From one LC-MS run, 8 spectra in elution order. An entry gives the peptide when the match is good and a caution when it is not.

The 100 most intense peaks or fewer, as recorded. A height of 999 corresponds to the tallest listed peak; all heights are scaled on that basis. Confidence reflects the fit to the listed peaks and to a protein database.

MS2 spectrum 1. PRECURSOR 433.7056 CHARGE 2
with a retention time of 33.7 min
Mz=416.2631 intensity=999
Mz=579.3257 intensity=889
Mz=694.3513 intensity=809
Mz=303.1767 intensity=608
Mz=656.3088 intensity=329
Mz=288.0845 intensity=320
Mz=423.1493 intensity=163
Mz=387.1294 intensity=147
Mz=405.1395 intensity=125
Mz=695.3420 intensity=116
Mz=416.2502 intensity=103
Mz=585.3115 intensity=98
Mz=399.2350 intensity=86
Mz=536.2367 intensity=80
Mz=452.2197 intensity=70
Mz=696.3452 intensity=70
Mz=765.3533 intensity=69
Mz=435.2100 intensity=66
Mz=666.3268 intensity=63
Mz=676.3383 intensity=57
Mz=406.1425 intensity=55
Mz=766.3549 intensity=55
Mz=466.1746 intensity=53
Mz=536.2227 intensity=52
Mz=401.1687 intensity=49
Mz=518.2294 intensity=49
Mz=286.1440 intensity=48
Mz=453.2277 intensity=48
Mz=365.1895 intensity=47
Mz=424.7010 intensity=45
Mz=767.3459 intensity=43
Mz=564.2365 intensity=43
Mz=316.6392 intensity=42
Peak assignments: y3 +GAR at 303.1767 | y4 +L at 416.2631 | y5 +Y at 579.3257 | y6 +D at 694.3513 | b3 +GDD at 288.0845 | b5 +YL at 564.2365 | y4-NH3 at 399.2350 | y6-H2O at 676.3383 | a5 at 536.2367 | precursor-H2O++ at 424.7010
ID: GDDYLGAR (confidence 0.85)
Mods: none; Formula: C36H55N11O14; Calculated monoisotopic mass: 865.3930 Da; Precursor mass error: +4.2 ppm; Intensity explained: 67%

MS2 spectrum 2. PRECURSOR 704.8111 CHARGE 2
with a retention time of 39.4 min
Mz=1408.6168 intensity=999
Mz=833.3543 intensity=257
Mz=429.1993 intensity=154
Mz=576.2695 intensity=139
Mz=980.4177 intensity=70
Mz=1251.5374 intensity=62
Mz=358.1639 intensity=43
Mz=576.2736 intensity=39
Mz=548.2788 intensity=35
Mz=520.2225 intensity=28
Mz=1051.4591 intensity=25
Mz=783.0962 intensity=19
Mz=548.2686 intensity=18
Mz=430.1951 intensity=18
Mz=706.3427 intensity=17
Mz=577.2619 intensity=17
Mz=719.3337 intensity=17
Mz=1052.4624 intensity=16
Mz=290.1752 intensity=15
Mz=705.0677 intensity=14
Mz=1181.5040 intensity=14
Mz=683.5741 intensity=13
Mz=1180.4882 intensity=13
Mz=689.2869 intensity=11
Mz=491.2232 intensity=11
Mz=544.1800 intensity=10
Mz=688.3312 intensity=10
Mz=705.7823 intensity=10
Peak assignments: no assignments
ID: unidentified

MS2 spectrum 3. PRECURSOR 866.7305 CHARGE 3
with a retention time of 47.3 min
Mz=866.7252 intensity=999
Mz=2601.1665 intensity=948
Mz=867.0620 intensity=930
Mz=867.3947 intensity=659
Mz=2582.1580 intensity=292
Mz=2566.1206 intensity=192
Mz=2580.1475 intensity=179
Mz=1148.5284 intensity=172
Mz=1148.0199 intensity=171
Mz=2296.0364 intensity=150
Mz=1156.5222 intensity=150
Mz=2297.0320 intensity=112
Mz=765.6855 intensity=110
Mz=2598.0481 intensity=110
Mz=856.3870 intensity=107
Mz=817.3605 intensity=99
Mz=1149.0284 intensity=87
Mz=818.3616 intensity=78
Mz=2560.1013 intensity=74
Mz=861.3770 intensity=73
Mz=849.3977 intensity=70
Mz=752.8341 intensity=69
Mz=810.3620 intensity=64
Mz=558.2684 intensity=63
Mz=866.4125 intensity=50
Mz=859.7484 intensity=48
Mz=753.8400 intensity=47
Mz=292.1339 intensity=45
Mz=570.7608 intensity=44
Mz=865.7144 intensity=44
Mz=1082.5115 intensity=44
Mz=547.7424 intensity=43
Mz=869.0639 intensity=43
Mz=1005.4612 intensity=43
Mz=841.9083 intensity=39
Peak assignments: no assignments
ID: unknown

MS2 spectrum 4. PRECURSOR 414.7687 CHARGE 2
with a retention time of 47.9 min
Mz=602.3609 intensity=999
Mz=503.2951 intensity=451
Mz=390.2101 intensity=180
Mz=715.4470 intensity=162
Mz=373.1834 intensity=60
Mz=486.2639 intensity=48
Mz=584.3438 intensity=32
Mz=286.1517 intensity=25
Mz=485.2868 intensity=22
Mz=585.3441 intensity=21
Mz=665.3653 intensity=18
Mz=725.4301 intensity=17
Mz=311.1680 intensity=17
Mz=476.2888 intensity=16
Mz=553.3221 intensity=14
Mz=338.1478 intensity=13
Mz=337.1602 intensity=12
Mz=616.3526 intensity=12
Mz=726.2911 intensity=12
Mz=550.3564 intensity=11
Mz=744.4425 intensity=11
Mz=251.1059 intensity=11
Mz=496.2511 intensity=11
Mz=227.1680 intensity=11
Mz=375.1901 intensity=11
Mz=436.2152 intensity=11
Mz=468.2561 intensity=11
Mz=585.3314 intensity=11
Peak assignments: y3 +SQR at 390.2101 | y4 +L at 503.2951 | y5 +V at 602.3609 | y6 +I at 715.4470 | y2-NH3 at 286.1517 | y3-NH3 at 373.1834 | y4-H2O at 485.2868 | y4-NH3 at 486.2639 | y5-H2O at 584.3438 | y5-NH3 at 585.3314 | y5-H2O iso1 at 585.3441
ID: LIVLSQR (confidence 0.90)
Mods: none; Formula: C37H69N11O10; Calculated monoisotopic mass: 827.5229 Da; Precursor mass error: -0.0 ppm; Intensity explained: 90%

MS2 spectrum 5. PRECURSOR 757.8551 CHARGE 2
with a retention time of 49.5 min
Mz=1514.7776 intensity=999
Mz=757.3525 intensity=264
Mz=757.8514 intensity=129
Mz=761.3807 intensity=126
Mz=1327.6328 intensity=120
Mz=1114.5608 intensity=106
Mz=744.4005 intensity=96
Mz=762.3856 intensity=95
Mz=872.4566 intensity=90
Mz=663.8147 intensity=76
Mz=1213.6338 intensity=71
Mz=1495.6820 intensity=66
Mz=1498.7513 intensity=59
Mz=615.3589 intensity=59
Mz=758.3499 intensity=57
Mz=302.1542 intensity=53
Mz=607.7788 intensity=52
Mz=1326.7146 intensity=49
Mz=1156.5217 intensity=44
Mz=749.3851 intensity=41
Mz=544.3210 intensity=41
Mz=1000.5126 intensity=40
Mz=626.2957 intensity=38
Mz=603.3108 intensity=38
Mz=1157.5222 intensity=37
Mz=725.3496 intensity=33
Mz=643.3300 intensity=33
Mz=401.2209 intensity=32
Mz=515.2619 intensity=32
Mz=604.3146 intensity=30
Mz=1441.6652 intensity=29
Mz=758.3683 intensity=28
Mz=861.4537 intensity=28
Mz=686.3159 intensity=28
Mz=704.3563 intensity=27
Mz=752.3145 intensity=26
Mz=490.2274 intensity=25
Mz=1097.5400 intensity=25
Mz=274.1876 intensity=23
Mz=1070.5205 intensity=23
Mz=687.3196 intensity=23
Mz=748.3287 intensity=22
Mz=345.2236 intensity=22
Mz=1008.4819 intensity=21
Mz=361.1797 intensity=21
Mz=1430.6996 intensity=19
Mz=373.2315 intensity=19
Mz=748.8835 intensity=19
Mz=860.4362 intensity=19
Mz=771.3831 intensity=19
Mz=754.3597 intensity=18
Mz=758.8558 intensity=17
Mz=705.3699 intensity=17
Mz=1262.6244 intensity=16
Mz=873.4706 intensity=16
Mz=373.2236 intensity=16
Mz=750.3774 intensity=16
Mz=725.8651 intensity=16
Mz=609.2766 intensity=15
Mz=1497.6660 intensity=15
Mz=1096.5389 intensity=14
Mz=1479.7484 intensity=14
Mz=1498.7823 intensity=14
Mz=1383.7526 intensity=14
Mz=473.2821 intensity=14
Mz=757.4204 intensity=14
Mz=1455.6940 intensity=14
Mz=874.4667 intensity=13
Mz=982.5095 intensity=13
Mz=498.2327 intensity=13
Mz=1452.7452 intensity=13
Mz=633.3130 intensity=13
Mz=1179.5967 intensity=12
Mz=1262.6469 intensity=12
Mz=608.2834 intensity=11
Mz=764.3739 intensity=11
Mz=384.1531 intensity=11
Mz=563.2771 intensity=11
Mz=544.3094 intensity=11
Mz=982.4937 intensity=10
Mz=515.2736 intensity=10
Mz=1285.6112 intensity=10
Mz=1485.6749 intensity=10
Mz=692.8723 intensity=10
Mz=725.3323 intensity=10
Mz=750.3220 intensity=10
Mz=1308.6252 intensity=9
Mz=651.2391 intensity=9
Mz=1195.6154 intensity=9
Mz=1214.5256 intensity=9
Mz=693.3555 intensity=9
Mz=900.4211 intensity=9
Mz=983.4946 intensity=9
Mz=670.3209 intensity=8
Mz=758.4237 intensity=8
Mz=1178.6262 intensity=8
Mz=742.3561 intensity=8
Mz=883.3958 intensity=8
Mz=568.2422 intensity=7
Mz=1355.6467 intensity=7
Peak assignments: no assignments
ID: not identified

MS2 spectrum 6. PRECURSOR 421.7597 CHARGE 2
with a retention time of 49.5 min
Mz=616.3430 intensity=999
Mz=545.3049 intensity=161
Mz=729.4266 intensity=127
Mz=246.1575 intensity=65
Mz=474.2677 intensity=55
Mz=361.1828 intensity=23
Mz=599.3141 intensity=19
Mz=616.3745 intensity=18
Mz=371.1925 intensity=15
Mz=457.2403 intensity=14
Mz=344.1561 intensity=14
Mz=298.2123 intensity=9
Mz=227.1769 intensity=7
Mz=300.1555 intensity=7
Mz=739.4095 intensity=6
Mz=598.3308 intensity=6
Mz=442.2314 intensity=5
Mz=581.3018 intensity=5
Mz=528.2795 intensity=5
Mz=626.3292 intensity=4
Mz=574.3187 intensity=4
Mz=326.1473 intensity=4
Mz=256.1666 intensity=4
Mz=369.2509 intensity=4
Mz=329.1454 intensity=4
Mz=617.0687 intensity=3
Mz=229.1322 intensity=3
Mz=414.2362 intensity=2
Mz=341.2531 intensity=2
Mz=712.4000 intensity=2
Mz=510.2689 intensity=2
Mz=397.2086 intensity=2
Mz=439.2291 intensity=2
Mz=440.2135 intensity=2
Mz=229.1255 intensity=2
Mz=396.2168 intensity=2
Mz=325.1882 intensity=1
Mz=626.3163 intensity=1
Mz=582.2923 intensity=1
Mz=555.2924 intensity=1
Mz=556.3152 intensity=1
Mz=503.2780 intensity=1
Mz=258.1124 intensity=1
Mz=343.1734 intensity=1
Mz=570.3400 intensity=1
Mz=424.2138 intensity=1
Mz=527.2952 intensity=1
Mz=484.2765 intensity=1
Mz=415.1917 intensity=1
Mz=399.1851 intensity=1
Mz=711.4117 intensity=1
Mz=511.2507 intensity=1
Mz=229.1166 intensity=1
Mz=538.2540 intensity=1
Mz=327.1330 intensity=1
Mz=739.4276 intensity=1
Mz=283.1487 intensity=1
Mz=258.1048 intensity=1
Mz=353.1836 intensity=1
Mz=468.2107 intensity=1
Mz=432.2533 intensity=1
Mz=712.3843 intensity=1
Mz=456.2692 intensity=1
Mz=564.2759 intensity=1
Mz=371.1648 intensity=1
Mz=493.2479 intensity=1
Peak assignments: y2 +AR at 246.1575 | y3 +D at 361.1828 | y4 +L at 474.2677 | y5 +A at 545.3049 | y6 +A at 616.3430 | y7 +I at 729.4266 | b2 +LI at 227.1769 | b3 +A at 298.2123 | b4 +A at 369.2509 | y2-NH3 at 229.1322 | y3-H2O at 343.1734 | y3-NH3 at 344.1561 | y4-NH3 at 457.2403 | y4-NH3++ at 229.1255 | y5-H2O at 527.2952 | y5-NH3 at 528.2795 | y6-H2O at 598.3308 | y6-NH3 at 599.3141 | y7-H2O at 711.4117 | y7-NH3 at 712.4000 | a4 at 341.2531 | internal-LD at 229.1166 | internal-IAA at 256.1666 | internal-ALD at 300.1555 | internal-AALD at 371.1925
ID: LIAALDAR (confidence 0.98)
Mods: none; Formula: C37H67N11O11; Calculated monoisotopic mass: 841.5022 Da; Precursor mass error: +3.2 ppm; Intensity explained: 95%

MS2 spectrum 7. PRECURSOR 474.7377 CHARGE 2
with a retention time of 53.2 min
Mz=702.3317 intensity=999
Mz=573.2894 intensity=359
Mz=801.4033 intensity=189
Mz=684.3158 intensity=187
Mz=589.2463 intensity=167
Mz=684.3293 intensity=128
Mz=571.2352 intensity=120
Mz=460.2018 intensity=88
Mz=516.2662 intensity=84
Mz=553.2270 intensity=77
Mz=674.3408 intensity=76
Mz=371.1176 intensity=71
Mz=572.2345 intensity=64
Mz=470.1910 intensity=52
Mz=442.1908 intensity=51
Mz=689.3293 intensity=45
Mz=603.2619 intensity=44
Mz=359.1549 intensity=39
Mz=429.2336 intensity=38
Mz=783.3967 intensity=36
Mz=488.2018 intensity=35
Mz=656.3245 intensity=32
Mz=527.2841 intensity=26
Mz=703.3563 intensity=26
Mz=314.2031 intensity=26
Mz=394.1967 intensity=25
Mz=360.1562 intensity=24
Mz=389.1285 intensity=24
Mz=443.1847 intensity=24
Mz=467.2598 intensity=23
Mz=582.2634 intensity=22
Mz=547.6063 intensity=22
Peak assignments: no assignments
ID: unidentified

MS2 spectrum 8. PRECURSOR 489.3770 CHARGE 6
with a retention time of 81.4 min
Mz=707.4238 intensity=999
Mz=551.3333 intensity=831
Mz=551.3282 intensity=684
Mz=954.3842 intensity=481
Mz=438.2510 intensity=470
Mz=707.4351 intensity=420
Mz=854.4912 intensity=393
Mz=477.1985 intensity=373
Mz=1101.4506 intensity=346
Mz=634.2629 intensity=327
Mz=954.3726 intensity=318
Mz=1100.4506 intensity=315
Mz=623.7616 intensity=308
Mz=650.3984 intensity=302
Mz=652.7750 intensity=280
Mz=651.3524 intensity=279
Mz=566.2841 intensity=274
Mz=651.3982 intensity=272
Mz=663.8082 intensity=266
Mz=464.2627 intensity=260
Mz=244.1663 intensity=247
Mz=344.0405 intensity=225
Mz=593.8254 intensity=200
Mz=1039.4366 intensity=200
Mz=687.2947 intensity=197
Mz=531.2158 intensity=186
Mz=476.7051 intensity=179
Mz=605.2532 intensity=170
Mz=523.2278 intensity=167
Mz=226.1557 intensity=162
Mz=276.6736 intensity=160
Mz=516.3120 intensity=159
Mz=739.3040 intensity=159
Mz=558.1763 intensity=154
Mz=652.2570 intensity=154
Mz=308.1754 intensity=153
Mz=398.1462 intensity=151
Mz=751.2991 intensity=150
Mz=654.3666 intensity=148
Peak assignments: no assignments
ID: no confident match

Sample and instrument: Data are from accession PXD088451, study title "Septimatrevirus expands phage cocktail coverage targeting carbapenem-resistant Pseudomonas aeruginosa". Protein digestion was performed with trypsin. The instrument in this experiment was timsTOF HT.